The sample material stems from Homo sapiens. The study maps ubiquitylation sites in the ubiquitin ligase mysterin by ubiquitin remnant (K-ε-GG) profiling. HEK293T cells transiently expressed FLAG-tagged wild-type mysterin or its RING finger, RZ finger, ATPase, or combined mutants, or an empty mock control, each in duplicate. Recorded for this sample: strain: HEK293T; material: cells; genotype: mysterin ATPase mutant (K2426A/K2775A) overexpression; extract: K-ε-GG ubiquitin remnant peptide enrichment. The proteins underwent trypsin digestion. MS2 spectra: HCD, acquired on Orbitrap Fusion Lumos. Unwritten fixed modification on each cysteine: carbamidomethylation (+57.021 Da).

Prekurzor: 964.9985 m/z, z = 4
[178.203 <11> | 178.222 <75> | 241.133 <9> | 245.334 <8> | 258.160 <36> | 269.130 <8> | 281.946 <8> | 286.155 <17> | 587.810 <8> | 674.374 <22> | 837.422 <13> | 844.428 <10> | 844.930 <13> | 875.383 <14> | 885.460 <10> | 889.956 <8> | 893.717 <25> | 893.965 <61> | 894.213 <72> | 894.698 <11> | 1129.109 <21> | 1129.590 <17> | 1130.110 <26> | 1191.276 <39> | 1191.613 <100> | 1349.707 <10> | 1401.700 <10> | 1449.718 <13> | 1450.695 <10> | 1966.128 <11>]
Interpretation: WVPEITHHCPK[GG]TPFLLVGTQIDLRDDPSTIEK, probability 0.60
Observed mass: 3855.965 Da
Fragment ions:
258.160 a2
286.155 b2
674.374 y6
844.428 y15^2
844.930 y15^2 iso1
885.460 y16-NH3^2
893.717 y30^4
893.965 y16^2
1129.109 y20^2
1191.276 y30^3
1191.613 y30^3 iso1